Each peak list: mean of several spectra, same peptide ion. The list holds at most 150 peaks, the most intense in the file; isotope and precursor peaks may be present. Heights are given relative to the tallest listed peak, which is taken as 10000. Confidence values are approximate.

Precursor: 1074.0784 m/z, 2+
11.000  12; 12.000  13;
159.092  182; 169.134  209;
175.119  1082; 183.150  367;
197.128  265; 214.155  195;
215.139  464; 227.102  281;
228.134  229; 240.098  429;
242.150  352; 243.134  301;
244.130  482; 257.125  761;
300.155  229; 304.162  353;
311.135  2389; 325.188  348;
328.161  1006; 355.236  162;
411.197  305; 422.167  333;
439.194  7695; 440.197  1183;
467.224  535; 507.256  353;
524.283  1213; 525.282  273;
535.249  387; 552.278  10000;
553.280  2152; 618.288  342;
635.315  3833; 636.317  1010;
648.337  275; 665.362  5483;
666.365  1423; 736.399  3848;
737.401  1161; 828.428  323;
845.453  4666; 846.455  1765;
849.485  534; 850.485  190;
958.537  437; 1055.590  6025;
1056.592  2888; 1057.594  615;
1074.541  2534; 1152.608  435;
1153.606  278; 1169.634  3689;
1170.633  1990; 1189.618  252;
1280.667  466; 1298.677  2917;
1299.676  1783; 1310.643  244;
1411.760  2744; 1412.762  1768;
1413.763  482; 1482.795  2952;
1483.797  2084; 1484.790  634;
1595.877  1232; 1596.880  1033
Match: E(pyro)AQQLLALENPLPLPAYER
Probability: 99%
Alternative assignments: none in contention
Monoisotopic mass: 2146.1423 Da | Share of listed intensity explained: 94% | Backbone bonds with an ion: 14 of 18 | Protein: Glycine--tRNA ligase alpha subunit (glyQ, P00960) | Taxon: Escherichia coli | Order not shown by the fragments: E1-Q3, P13-L14, P15-A16
Peak labels: y1+ (175.119); internal-QL-CO (214.155); internal-LE-CO (215.139); internal-QL (242.150); internal-LE (243.134); internal-QQ (257.125); y2+ (304.162); b3+ (311.135); internal-NPL (325.188); internal-AQQ (328.161); internal-QLL (355.236); a4+ (411.197); b4-NH3+ (422.167); b4+ (439.194); b4+ isotope (440.197); y3+ (467.224); a5+ (524.283); a5+ isotope (525.282); b5-NH3+ (535.249); b5+ (552.278); b5+ isotope (553.280); y5-NH3+ (618.288); y5+ (635.315); y5+ isotope (636.317); b6-NH3+ (648.337); b6+ (665.362); b6+ isotope (666.365); b7+ (736.399); b7+ isotope (737.401); y7-NH3+ (828.428); y7+ (845.453); y7+ isotope (846.455); b8+ (849.485); b8+ isotope (850.485); y8+ (958.537); y9+ (1055.590); y9+ isotope (1056.592); y9+ 2nd isotope (1057.594); y10-NH3+ (1152.608); y10-NH3+ isotope (1153.606); y10+ (1169.634); y10+ isotope (1170.633); b11+ (1189.618); y11-H2O+ (1280.667); y11+ (1298.677); y11+ isotope (1299.676); y12+ (1411.760); y12+ isotope (1412.762); y12+ 2nd isotope (1413.763); y13+ (1482.795); y13+ isotope (1483.797); y13+ 2nd isotope (1484.790); y14+ (1595.877); y14+ isotope (1596.880)

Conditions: Derived from Escherichia coli. MS/MS fragmentation: HCD.